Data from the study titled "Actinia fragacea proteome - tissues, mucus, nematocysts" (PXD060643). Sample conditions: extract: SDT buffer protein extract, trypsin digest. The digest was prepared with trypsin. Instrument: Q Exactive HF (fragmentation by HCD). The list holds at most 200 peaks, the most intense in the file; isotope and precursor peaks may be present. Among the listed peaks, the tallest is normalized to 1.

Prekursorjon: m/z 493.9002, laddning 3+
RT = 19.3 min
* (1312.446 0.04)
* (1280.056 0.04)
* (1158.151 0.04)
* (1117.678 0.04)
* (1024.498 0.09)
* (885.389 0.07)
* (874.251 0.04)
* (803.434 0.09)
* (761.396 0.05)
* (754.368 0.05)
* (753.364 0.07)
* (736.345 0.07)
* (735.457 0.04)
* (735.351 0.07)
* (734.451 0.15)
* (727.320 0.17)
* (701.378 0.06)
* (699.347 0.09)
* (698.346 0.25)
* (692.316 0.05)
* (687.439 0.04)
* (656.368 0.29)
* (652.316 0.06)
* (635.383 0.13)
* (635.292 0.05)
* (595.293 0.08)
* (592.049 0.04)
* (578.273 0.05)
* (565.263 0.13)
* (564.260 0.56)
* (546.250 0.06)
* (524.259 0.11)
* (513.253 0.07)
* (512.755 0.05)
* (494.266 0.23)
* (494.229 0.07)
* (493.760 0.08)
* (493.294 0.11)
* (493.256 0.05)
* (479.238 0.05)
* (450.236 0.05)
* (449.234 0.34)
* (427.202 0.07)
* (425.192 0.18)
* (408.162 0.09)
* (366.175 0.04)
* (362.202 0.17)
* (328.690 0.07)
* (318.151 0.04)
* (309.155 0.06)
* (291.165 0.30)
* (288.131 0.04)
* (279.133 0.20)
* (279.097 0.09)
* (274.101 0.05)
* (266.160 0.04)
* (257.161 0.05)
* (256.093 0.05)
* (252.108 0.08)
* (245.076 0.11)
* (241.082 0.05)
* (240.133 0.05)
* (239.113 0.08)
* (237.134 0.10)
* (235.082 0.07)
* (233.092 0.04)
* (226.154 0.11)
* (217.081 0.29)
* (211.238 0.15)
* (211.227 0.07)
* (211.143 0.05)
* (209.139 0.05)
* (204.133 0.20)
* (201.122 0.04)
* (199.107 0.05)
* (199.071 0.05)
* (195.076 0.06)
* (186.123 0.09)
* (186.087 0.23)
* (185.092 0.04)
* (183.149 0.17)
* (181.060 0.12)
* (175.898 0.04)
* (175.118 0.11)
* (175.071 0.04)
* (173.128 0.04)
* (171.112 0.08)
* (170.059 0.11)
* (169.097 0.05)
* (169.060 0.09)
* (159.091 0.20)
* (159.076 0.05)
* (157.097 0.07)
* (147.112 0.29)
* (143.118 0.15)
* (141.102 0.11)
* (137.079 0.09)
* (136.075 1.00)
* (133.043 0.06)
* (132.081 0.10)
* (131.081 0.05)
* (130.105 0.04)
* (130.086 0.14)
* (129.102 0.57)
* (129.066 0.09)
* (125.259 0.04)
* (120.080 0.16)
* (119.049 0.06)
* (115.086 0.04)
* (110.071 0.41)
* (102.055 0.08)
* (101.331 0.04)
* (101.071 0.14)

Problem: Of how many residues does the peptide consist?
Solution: The peptide has 14 residues.

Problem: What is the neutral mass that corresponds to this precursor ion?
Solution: 1478.679 Da, which is the difference m/z − 1.00728 multiplied by 3.

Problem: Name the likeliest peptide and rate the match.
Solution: WTHVAGTYDSASGK (almost certain)

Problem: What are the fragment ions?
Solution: 110.071 (H immonium); 129.102 (y1-18); 130.086 (y1-17); 130.105 (y1-18 iso1); 136.075 (Y immonium); 137.079 (Y immonium iso1); 147.112 (y1); 159.091 (W immonium); 186.123 (y2-18); 204.133 (y2); 256.093 (int DSA-18); 274.101 (int DSA); 288.131 (b2); 291.165 (y3); 362.202 (y4); 425.192 (b3); 449.234 (y5); 450.236 (y5 iso1); 524.259 (b4); 546.250 (y6-18); 564.260 (y6); 565.263 (y6 iso1); 595.293 (b5); 652.316 (b6); 727.320 (y7); 735.351 (b7-18); 753.364 (b7); 754.368 (b7 iso1); 885.389 (y9)

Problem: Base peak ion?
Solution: m/z 136.075 = Y immonium; the immonium ion of tyrosine.

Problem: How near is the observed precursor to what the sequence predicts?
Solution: Taking 493.9003 as the calculated m/z, the error equals -0.2 ppm.

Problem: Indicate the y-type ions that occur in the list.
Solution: y1, y2, y3, y4, y5, y6, y7 and y9.